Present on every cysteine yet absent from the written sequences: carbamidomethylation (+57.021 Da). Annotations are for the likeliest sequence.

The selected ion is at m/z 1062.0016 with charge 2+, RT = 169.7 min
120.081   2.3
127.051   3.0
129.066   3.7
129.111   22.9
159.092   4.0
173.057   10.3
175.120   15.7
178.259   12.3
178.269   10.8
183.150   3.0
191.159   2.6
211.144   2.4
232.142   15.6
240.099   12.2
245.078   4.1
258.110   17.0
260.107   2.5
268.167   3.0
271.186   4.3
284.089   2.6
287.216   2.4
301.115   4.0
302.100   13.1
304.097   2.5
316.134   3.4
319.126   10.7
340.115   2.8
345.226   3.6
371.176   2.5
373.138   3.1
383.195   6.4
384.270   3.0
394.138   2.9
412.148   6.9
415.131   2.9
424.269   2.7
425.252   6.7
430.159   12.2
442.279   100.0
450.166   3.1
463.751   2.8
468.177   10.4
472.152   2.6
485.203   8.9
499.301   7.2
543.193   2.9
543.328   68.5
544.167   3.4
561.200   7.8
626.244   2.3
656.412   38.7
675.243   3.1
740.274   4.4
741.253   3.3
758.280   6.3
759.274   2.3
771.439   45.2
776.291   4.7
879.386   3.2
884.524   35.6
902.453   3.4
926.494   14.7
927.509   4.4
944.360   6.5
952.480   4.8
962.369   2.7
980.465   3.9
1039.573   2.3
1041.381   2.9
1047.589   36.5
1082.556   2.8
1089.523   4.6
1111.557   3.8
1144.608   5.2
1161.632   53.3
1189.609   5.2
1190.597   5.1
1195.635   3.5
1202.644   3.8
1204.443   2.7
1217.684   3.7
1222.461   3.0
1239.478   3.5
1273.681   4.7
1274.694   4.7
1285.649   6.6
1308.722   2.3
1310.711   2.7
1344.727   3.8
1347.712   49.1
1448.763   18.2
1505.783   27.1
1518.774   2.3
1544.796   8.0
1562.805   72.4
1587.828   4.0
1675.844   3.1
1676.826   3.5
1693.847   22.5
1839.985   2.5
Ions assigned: y1+ +R 175.120 | y2+ +G 232.142 | y3+ +L 345.226 | y4+ +P 442.279 | y5+ +T 543.328 | y6+ +I 656.412 | y7+ +D 771.439 | y8+ +L 884.524 | y9+ +Y 1047.589 | y10+ +N 1161.632 | y11+ +W 1347.712 | y12+ +T 1448.763 | y13+ +G 1505.783 | y14+ +G 1562.805 | y15+ +M 1693.847 | b2+ +GD 173.057 | b3+ +E 302.100 | b4+ +Q 430.159 | b5+ +M 561.200 | b7+ +GG 675.243 | b8+ +T 776.291 | b9+ +W 962.369 | b11+ +NY 1239.478 | y4-H2O+ 424.269 | y4-NH3+ 425.252 | y10-NH3+ 1144.608 | y14-H2O+ 1544.796 | y15-H2O+ 1675.844 | y15-NH3+ 1676.826 | y16-H2O++ 902.453 | b3-H2O+ 284.089 | b4-H2O+ 412.148 | b5-H2O+ 543.193 | b8-H2O+ 758.280 | b9-H2O+ 944.360 | b11-NH3+ 1222.461 | internal PL-CO 183.150 | internal PL 211.144 | internal EQ-H2O 240.099 | internal DE 245.078 | internal EQ 258.110 | internal QM 260.107 | internal PLG 268.167 | internal DEQ 373.138 | imm W 159.092
Top candidate: GDEQMGGTWNYLDITPLGR
ID confidence: 0.99
Modifications: none | Calculated monoisotopic mass: 2121.9790 Da | Intensity explained: 75% | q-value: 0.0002 | From protein: Hypothetical conserved protein (RHE_CH02559, Q2K753) | Measured neutral mass: 2121.989 Da

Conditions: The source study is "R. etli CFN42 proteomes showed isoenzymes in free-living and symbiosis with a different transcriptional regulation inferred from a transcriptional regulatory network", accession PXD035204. The sample was obtained from Rhizobium etli CFN 42. Proteins were digested with trypsin. Mass spectrometer: LTQ. Fragmentation method: HCD.